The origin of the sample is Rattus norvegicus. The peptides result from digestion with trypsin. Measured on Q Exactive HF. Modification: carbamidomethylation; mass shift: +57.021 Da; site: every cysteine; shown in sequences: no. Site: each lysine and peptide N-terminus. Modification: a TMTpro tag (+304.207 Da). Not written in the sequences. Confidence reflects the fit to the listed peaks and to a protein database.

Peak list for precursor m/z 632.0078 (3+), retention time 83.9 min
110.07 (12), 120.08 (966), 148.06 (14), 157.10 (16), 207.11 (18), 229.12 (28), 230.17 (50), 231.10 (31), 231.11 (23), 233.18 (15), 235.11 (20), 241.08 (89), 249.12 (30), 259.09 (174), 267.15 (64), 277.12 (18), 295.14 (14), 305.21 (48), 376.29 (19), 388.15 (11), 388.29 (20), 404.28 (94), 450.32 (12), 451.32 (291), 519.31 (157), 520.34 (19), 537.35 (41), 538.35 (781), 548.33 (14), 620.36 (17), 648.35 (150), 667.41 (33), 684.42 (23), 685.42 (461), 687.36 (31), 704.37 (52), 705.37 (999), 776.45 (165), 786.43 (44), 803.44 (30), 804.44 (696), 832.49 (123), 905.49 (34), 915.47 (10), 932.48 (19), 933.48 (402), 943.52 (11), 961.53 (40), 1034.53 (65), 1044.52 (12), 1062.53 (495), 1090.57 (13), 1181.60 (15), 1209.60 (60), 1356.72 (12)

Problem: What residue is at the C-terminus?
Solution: K (lysine).

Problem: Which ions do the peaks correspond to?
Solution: 451.32 y1+ +K, 538.35 y2+ +S, 685.42 y3+ +F, 832.49 y4+ +F, 961.53 y5+ +E, 1090.57 y6+ +E, 404.28 b1+ +V, 519.31 b2+ +D, 648.35 b3+ +E, 705.37 b4+ +G, 804.44 b5+ +V, 933.48 b6+ +E, 1062.53 b7+ +E, 1209.60 b8+ +F, 520.34 y2-H2O+, 667.41 y3-H2O+, 943.52 y5-H2O+, 687.36 b4-H2O+, 786.43 b5-H2O+, 915.47 b6-H2O+, 1044.52 b7-H2O+, 376.29 a1+, 620.36 a3+, 776.45 a5+, 905.49 a6+, 1034.53 a7+, 1181.60 a8+, 157.10 int GV, 207.11 int FS-CO, 229.12 int VE, 231.10 int EE-CO, 235.11 int FS, 241.08 int EE-H2O, 249.12 int EF-CO, 259.09 int EE, 267.15 int FF-CO, 277.12 int EF, 295.14 int FF, 120.08 imm F, 305.21 cleaved tag

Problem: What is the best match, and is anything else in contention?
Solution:
1) VDEGVEEFFSK (0.99)

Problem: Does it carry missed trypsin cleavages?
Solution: None present.